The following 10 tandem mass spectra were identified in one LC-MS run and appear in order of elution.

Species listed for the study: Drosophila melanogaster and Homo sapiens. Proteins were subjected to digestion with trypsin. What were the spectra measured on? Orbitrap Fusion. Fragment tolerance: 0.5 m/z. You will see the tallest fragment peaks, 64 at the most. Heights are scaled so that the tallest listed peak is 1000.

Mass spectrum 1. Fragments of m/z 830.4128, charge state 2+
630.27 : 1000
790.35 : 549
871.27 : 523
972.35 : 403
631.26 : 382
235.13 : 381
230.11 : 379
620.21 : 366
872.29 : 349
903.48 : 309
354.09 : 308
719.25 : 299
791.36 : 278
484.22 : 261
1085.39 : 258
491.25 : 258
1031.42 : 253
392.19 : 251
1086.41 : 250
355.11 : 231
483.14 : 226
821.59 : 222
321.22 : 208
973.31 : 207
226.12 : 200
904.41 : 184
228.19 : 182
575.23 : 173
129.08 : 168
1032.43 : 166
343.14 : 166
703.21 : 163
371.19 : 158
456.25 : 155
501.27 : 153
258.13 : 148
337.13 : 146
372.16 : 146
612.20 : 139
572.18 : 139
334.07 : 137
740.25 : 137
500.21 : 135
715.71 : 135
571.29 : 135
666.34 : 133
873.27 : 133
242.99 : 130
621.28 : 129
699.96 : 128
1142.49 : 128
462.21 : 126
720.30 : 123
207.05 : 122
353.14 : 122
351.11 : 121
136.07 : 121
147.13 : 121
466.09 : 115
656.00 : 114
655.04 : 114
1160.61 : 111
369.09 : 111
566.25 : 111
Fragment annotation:
y1	147.13
y3	321.22
y4	392.19
y5	491.25
y6	620.21
y7	719.25
y8	790.35
y9	903.48
y10	1031.42
b4	501.27
y1-H2O	129.08
b2-H2O	226.12
b3-H2O	354.09
b4-H2O	483.14
b4-NH3	484.22
b5-NH3	612.20
b6-NH3	740.25
parent-H2O²⁺	821.59
y6 M+1	621.28
y7 M+1	720.30
y8 M+1	791.36
y9 M+1	904.41
y10 M+1	1032.43
Potential peptides:
1. ENQEQQLAVEVASSK	99%
Modifications: none
Error: -0.1 ppm
Share of listed intensity explained: 39%
Backbone bonds with an ion: 10 of 14
Species: Drosophila melanogaster
Observed mass: 1658.811 Da

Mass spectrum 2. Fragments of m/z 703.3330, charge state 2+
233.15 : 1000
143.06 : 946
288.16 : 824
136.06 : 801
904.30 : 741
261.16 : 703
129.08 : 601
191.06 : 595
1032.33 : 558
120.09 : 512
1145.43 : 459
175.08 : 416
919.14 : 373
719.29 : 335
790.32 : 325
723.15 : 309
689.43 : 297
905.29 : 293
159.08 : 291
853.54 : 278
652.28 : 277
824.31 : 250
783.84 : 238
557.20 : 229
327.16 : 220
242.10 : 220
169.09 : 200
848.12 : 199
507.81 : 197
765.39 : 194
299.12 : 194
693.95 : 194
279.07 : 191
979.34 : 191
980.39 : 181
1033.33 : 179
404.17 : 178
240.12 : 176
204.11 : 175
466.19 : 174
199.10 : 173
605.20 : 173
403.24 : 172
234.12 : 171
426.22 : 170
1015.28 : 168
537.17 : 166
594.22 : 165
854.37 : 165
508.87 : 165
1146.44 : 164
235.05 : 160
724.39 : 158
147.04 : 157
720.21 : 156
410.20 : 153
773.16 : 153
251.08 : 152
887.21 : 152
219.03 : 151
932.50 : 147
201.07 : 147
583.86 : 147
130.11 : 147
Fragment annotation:
y1	147.04
y2	204.11
y4	404.17
y6	689.43
y9	932.50
b3	288.16
y1-H2O	129.08
Potential peptides:
1. TGEADADGWVTVGK	90%
Modifications: none
Error: -0.5 ppm
Share of listed intensity explained: 13%
Backbone bonds with an ion: 6 of 13
Species: Drosophila melanogaster
Observed mass: 1404.651 Da

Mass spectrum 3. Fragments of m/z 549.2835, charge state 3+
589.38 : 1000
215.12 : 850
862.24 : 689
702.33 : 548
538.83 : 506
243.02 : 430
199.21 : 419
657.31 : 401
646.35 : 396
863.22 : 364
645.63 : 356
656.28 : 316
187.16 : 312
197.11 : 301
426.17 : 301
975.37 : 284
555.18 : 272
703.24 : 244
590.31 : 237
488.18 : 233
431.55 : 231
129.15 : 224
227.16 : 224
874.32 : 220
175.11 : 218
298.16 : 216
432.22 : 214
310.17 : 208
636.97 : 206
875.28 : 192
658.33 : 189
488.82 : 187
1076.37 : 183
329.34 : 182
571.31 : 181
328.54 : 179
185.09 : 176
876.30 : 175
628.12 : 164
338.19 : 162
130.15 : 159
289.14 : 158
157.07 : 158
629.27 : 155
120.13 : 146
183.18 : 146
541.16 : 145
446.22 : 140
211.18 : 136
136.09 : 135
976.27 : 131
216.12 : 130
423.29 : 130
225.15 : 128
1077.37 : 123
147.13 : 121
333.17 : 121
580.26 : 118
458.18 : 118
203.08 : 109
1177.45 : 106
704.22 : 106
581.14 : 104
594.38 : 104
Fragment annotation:
y1	175.11
y2	289.14
y3	426.17
y4	555.18
y6	862.24
y6²⁺	431.55
y7	975.37
y7²⁺	488.18
y8	1076.37
y8²⁺	538.83
y9	1177.45
y9²⁺	589.38
y10²⁺	645.63
b2	243.02
y1-H2O	157.07
b2-H2O	225.15
b3-H2O	338.19
a2	215.12
y5 or y11²⁺	702.33
F immonium	120.13
y6 M+1	863.22
y7 M+1	976.27
y8 M+1	1077.37
Potential peptides:
1. ELILTTLC(cam)FEHNR	99%
Modifications: carbamidomethylation on C8
Error: -0.4 ppm
Share of listed intensity explained: 49%
Backbone bonds with an ion: 10 of 12
Species: Drosophila melanogaster
Observed mass: 1644.829 Da

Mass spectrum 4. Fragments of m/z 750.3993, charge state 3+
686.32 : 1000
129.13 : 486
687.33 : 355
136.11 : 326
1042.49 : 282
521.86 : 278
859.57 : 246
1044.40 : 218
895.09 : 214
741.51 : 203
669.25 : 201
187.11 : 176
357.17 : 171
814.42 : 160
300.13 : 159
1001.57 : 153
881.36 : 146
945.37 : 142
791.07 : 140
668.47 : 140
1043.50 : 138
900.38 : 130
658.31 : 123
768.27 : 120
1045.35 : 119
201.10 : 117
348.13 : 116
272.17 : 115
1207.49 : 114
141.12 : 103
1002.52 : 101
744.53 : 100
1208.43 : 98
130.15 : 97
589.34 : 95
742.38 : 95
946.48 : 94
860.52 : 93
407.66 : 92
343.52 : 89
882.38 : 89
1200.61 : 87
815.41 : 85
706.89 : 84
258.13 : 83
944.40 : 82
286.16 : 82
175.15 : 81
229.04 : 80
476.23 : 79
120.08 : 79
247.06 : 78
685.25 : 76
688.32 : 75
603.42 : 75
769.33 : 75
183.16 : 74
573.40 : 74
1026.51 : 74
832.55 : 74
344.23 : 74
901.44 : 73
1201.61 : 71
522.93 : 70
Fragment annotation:
y1	175.15
y4	476.23
y5	589.34
y6	686.32
y7	814.42
y7²⁺	407.66
y8	945.37
y9	1042.49
y10²⁺	603.42
y11²⁺	685.25
y12²⁺	741.51
y13²⁺	791.07
y14²⁺	859.57
y14³⁺	573.40
y15²⁺	895.09
y18³⁺	706.89
b2	247.06
b6	669.25
b7	768.27
b8	881.36
b9	1044.40
b10	1207.49
b2-H2O	229.04
b9-H2O	1026.51
b3 or y9³⁺	348.13
parent-H2O³⁺	744.53
Y immonium	136.11
y6 M+1	687.33
b7 M+1	769.33
y7 M+1	815.41
b8 M+1	882.38
y8 M+1	946.48
y9 M+1	1043.50
b9 M+1	1045.35
b10 M+1	1208.43
Potential peptides:
1. MDTLAHVLYYPMKPLVTTR	99%
Modifications: none
Error: +0.6 ppm
Share of listed intensity explained: 61%
Backbone bonds with an ion: 15 of 18
Species: Drosophila melanogaster
Observed mass: 2248.176 Da

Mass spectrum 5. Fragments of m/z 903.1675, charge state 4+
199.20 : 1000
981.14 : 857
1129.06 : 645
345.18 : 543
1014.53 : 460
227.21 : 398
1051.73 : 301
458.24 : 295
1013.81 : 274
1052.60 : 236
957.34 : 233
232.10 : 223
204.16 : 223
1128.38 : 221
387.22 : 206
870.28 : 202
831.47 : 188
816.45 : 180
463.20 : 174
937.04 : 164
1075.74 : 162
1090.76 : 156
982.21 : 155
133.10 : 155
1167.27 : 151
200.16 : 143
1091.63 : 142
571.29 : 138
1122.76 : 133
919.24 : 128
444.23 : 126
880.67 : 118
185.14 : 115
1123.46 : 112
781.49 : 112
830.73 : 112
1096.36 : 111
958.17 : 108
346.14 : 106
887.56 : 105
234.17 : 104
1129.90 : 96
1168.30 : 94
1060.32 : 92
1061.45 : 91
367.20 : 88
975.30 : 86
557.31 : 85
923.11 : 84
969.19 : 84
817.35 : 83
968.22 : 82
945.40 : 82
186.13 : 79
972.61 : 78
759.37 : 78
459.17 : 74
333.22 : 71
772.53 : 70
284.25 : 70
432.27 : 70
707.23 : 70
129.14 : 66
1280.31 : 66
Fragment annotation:
y2	204.16
y5	463.20
y5²⁺	232.10
y7	707.23
y10	1096.36
y23³⁺	870.28
y24³⁺	919.24
y25³⁺	957.34
y26³⁺	981.14
y27³⁺	1013.81
y28³⁺	1051.73
b2	227.21
b3	387.22
b4	458.24
b5	571.29
y1-H2O	129.14
a2	199.20
b4 M+1	459.17
Potential peptides:
1. IIC(cam)ALVANFPDC(cam)YRDVVSHVIANC(cam)DEDGSDGK	90%
Modifications: carbamidomethylation on C3, carbamidomethylation on C12 and carbamidomethylation on C24
Error: +2.1 ppm
Share of listed intensity explained: 43%
Backbone bonds with an ion: 12 of 31
Species: Drosophila melanogaster
Observed mass: 3608.641 Da

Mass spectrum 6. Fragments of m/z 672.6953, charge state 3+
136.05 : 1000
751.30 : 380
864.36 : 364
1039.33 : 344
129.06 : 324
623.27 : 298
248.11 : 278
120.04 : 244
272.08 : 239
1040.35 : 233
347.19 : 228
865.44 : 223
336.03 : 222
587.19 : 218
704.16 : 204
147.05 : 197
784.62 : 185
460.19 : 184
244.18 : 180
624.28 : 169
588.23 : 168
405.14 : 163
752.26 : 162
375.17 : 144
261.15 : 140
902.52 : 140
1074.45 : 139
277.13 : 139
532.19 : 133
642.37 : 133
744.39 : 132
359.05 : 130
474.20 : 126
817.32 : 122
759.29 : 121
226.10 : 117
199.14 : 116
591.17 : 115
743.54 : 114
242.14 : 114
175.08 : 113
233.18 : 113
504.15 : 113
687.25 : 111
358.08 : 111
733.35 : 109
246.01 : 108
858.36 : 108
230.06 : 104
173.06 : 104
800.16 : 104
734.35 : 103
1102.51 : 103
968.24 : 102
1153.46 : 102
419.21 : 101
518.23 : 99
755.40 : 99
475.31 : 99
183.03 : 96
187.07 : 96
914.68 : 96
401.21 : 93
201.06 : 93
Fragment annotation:
y1	147.05
y2	248.11
y3	347.19
y4	460.19
y5	623.27
y6	751.30
y7	864.36
y13²⁺	784.62
b2	173.06
b3	336.03
b8	968.24
b9	1039.33
y1-H2O	129.06
y2-H2O	230.06
y6-H2O	733.35
F immonium	120.04
Y immonium	136.05
y6 M+1	752.26
y7 M+1	865.44
b9 M+1	1040.35
Potential peptides:
1. DGYLFDKEAILQYIVTK	99%
Modifications: none
Error: +1.3 ppm
Share of listed intensity explained: 49%
Backbone bonds with an ion: 12 of 16
Species: Drosophila melanogaster
Observed mass: 2015.064 Da

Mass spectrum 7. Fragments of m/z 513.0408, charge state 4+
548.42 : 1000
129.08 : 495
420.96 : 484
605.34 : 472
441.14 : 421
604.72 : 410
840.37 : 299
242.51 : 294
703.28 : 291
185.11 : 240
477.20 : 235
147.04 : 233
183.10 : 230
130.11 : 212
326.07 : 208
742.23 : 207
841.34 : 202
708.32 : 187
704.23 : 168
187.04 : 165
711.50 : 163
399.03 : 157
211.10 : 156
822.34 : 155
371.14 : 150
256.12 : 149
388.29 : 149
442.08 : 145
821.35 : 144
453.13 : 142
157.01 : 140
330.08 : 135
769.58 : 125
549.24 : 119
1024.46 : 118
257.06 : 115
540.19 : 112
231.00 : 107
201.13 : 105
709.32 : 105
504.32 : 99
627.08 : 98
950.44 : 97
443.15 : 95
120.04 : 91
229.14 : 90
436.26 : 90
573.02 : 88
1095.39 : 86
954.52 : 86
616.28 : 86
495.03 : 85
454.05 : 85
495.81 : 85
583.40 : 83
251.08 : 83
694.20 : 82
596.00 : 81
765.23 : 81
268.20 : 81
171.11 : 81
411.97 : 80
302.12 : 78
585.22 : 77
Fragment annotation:
y1	147.04
y3	388.29
y5	616.28
y6	703.28
y7	840.37
y9	1024.46
y10²⁺	548.42
y11²⁺	604.72
y14²⁺	769.58
b2	171.11
b3	302.12
b4	399.03
b7	742.23
b9	954.52
y1-H2O	129.08
b14-H2O²⁺	708.32
y3-NH3 or a4	371.14
y7²⁺ or b8²⁺	420.96
b6 or y17³⁺	627.08
y7-H2O or b16-H2O²⁺	822.34
y6 M+1	704.23
Potential peptides:
1. LGMPIDDVIAAIHSLDLKK	99%
Modifications: none
Error: +0.0 ppm
Share of listed intensity explained: 45%
Backbone bonds with an ion: 13 of 18
Observed mass: 2048.134 Da

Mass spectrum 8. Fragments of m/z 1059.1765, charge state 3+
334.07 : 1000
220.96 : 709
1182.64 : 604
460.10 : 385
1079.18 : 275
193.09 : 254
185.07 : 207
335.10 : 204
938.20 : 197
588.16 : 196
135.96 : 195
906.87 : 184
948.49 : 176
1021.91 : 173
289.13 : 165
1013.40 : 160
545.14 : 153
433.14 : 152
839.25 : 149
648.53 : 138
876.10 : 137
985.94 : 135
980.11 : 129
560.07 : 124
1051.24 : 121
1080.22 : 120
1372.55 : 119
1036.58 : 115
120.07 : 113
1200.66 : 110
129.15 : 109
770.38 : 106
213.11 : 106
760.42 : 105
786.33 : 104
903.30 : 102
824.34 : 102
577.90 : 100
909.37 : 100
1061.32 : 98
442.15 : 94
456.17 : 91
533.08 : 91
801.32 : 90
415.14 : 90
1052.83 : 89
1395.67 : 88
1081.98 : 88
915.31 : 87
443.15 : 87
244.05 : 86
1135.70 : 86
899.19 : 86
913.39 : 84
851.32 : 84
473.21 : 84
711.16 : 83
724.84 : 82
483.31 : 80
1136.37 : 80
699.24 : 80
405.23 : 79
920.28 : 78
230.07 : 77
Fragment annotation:
y4	460.10
y5	588.16
y7	760.42
y13²⁺	786.33
y15²⁺	906.87
y17²⁺	1021.91
y18²⁺	1079.18
y19²⁺	1135.70
y23²⁺	1372.55
y23³⁺	915.31
y25³⁺	985.94
b2	220.96
b3	334.07
b4	433.14
y4-H2O	442.15
b4-H2O	415.14
a2	193.09
a4	405.23
F immonium	120.07
Y immonium	135.96
Potential peptides:
1. GYLVTQDELDQTLEQFKEMFGDKPSEK	90%
Modifications: none
Error: +0.3 ppm
Share of listed intensity explained: 45%
Backbone bonds with an ion: 11 of 26
Species: Drosophila melanogaster
Observed mass: 3174.508 Da

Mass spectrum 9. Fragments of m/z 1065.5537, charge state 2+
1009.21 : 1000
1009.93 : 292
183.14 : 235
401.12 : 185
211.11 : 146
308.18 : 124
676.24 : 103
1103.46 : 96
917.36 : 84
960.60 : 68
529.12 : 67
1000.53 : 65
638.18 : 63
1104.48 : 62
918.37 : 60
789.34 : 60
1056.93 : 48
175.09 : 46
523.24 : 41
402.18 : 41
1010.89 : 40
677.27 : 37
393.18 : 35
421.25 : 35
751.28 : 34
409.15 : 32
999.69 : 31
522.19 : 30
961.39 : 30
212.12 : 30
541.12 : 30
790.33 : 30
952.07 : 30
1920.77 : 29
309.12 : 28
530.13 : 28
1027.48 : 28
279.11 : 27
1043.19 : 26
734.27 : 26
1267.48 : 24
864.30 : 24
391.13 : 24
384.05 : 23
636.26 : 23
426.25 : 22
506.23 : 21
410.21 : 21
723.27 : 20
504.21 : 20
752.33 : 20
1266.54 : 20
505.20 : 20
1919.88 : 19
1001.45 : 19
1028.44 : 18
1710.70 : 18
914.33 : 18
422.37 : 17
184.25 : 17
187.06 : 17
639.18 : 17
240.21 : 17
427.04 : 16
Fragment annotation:
y1	175.09
y3	401.12
y4	529.12
y5	676.24
y6	789.34
y7	917.36
y8	1103.46
y9	1266.54
y15	1919.88
y15²⁺	960.60
y16²⁺	1009.21
b2	211.11
b3	308.18
b4	421.25
b5	522.19
b6	636.26
b7	751.28
b8	864.30
b9	1027.48
y3-NH3	384.05
b5-H2O	504.21
b7-NH3	734.27
a2	183.14
a4	393.18
a7	723.27
y3 M+1	402.18
y4 M+1	530.13
y5 M+1	677.27
b7 M+1	752.33
y6 M+1	790.33
y7 M+1	918.37
b9 M+1	1028.44
y8 M+1	1104.48
Potential peptides:
1. LPPLTNDLYWQIFQPER	99%
Modifications: none
Error: -0.8 ppm
Share of listed intensity explained: 72%
Backbone bonds with an ion: 15 of 16
Species: Drosophila melanogaster
Observed mass: 2129.093 Da

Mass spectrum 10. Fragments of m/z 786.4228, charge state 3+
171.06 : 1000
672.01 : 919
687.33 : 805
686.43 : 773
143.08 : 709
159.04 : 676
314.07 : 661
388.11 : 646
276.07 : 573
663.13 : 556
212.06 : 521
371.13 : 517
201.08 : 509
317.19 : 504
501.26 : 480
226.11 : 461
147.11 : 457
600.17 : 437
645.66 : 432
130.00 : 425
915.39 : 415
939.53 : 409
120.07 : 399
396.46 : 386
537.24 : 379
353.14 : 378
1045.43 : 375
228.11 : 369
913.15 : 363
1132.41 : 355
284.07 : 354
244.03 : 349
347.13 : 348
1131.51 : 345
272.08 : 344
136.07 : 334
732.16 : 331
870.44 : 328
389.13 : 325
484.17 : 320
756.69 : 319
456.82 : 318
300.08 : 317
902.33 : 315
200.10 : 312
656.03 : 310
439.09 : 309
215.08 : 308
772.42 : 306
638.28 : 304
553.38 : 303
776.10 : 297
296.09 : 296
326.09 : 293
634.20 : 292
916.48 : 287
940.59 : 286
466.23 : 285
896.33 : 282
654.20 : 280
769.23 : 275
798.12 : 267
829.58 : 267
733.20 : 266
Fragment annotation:
y1	147.11
y3	317.19
y4	388.11
y5	501.26
y6	687.33
y8	915.39
y10	1131.51
y12²⁺	672.01
y16²⁺	902.33
b2	171.06
b3	284.07
b4	371.13
b5	484.17
y2-H2O	228.11
b4-H2O	353.14
b5-H2O	466.23
b6-H2O	537.24
a2	143.08
F immonium	120.07
W immonium	159.04
y8 M+1	916.48
Potential peptides:
1. GILSLAFQANPNSEDIWLAAVK	99%
Modifications: none
Error: +1.6 ppm
Share of listed intensity explained: 40%
Backbone bonds with an ion: 13 of 21
Species: Drosophila melanogaster
Observed mass: 2356.247 Da